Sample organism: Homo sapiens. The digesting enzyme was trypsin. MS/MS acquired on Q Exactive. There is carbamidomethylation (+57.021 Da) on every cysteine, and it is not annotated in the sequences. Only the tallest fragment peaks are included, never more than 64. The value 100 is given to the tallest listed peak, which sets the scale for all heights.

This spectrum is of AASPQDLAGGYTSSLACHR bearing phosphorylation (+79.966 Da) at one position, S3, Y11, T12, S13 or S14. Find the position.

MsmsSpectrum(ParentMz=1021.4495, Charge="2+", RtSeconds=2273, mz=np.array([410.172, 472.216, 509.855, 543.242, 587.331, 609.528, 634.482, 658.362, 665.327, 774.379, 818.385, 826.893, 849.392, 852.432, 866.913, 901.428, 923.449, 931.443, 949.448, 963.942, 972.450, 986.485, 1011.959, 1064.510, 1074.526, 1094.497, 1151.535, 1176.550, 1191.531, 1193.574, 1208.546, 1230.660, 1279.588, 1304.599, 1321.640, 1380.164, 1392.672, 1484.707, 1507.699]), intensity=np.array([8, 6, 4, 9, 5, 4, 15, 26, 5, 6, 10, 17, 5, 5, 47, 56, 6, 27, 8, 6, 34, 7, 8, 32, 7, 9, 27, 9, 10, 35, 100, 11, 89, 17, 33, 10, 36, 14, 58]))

The evidence from y11 at 1208.546, y12 at 1279.588 and y14 at 1507.699 fits S3 and not Y11. Compatible with y11 at 1208.546, y12 at 1279.588 and y14 at 1507.699: S3. Not compatible: T12. Judged by y11 at 1208.546, y12 at 1279.588 and y14 at 1507.699, the fit is to S3 and not to S13. The position is S3, as in AAS(ph)PQDLAGGYTSSLACHR.

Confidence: 90%
Assigned peaks: 472.216 y3, 543.242 y4, 665.327 b7-H3PO4, 818.385 y15^2+, 866.913 y16^2+, 901.428 y17-H3PO4^2+, 931.443 y8, 972.450 precursor-H3PO4^2+, 1094.497 y9, 1151.535 y10, 1191.531 y11-NH3, 1208.546 y11, 1279.588 y12, 1392.672 y13, 1507.699 y14